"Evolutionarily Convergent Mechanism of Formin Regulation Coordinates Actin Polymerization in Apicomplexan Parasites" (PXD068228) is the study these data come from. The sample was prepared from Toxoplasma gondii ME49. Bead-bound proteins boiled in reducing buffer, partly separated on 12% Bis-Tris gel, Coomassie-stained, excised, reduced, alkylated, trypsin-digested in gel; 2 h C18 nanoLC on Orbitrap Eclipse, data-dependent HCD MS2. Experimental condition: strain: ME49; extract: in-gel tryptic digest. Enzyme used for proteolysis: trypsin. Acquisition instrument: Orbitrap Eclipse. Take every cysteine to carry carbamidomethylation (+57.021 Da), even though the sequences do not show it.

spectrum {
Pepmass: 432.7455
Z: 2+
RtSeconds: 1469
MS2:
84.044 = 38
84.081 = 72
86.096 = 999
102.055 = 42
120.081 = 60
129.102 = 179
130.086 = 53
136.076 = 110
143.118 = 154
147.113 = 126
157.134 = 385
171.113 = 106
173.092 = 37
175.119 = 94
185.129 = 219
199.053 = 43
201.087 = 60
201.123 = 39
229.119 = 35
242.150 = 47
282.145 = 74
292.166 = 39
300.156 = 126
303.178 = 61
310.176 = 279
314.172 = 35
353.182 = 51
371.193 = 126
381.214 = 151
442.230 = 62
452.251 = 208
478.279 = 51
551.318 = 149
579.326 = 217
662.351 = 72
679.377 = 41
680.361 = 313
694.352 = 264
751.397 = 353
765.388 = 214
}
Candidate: LAEVAAYK
Chance of being right: 99%
Mods: none; Theoretical neutral mass: 863.4753 Da; Matched intensity: 80%; Bonds covered: 7 of 7; Species: Toxoplasma gondii; Measured neutral mass: 863.476 Da; Stretches of unproven order: none
Assigned peaks: {"Imm-L/I": 86.096, "a2": 157.134, "y7": 751.397, "y6": 680.361, "y2": 310.176, "b2": 185.129, "y4": 452.251, "y1-H2O": 129.102, "int(VA-CO)": 143.118, "y3": 381.214, "y5": 551.318, "int(AEVA)": 371.193, "y1": 147.113, "int(AEV)": 300.156, "Imm-Y": 136.076, "int(VA)": 171.113, "int(AEV-H2O)": 282.145, "Imm-K-NH3": 84.081, "y6-H2O": 662.351, "int(AE)": 201.087, "y1-NH3": 130.086, "int(VAA)": 242.150, "Imm-E": 102.055, "int(EV-CO)": 201.123, "y2-H2O": 292.166, "Imm-E-H2O": 84.044, "int(AE-CO)": 173.092, "int(EV)": 229.119, "b3": 314.172}